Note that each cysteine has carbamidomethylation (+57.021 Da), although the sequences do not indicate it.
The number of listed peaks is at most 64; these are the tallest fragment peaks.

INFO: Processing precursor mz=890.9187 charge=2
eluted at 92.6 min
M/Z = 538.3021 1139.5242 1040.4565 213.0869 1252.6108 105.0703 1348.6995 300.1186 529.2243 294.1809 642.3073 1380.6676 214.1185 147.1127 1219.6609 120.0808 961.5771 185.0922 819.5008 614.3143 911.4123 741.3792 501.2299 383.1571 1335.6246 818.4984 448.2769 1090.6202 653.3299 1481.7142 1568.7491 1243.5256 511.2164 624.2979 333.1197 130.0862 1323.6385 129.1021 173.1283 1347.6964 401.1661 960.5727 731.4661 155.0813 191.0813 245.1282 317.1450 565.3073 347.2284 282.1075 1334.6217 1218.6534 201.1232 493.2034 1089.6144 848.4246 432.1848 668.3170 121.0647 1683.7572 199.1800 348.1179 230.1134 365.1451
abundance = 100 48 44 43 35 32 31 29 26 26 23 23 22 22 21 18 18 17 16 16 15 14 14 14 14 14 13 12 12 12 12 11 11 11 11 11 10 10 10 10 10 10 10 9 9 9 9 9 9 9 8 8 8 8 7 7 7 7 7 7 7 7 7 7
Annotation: {"y1": 147.1127, "y2": 294.1809, "y4": 538.3021, "y5": 653.3299, "y7": 911.4123, "y8": 1040.4565, "y9": 1139.5242, "y10": 1252.6108, "y11": 1323.6385, "y12": 1380.6676, "y13": 1481.7142, "y14": 1568.7491, "b2": 213.0869, "b3": 300.1186, "b4": 401.1661, "b6": 529.2243, "b7": 642.3073, "b8": 741.3792, "b12": 1243.5256, "y1-H2O": 129.1021, "y1-NH3": 130.0862, "b3-H2O": 282.1075, "b4-H2O": 383.1571, "b6-H2O": 511.2164, "b7-H2O": 624.2979, "a2": 185.0922, "a6": 501.2299, "a7": 614.3143, "internal-TGA": 230.1134, "internal-PF": 245.1282, "internal-STGA": 317.1450, "immonium F": 120.0808}
Peptide call: PDSTGALVEEEDPFFK (99%)
Precursor error: +1.4 ppm | Intensity explained: 64% | Taxon: Homo sapiens | Residues whose order the peaks leave open: P1-D2, P13-F14

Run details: Organism(s): Homo sapiens. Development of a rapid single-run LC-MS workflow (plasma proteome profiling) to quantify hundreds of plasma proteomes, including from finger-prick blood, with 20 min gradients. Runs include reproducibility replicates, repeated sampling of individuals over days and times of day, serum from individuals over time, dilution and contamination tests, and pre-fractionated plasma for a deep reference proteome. The sample: extract: depleted plasma, basic reversed-phase peptide fraction; fraction: 2. Precursor fragmentation: HCD.